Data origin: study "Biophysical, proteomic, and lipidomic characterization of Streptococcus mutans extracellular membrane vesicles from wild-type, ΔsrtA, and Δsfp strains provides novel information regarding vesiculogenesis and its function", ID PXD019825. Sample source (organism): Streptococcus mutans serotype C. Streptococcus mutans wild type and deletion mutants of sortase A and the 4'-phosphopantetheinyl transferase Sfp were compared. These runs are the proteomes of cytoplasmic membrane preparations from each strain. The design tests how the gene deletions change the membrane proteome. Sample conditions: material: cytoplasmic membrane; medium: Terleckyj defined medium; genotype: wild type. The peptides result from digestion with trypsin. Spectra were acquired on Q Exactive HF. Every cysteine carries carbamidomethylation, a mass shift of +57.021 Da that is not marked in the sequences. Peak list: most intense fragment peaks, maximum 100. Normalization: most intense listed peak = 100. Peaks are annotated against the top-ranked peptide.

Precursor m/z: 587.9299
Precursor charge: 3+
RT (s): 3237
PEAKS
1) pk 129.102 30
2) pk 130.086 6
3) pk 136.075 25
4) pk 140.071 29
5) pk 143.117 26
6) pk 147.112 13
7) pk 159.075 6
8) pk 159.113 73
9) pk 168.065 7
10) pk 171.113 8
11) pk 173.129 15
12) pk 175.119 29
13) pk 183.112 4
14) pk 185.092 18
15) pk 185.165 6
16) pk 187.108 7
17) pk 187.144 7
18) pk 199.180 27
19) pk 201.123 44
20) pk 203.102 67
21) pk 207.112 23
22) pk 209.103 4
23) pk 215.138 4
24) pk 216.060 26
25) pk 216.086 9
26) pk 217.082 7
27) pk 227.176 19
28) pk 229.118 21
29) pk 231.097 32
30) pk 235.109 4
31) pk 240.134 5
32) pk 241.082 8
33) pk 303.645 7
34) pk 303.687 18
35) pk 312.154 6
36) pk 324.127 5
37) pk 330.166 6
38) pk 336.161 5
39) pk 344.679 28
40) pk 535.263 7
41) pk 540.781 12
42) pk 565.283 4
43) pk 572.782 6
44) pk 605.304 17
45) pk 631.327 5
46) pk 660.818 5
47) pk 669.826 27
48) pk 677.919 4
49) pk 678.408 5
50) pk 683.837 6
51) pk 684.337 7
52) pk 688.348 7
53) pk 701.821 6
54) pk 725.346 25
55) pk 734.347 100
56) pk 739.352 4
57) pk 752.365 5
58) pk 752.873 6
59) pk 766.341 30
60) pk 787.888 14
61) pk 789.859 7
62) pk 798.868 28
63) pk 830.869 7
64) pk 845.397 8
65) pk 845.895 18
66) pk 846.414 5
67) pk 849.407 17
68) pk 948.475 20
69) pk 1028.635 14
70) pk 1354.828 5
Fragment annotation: y1 +R = 175.119, y8++ = 572.782, y10++ +EE = 701.821, y11++ +E = 766.341, y12++ +E = 830.869, b2 +TE = 231.097, y4-CH4SO = 535.263, y8-CH4SO++ = 540.781, y10-CH4SO++ = 669.826, y11-CH4SO++ = 734.347, y12-CH4SO++ = 798.868, a2 = 203.102, Y immonium = 136.075
Peptide matches:
- TEEEEFREIYNM[Oxidation]R [90%]
Calculated monoisotopic mass: 1760.7676 Da
Precursor error: +0.2 ppm
Explained intensity: 34%
Cleavages seen: 5 of 12
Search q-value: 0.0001
Species: Streptococcus mutans
Precursor neutral mass: 1760.768 Da
Stretches of unproven order: F6-M12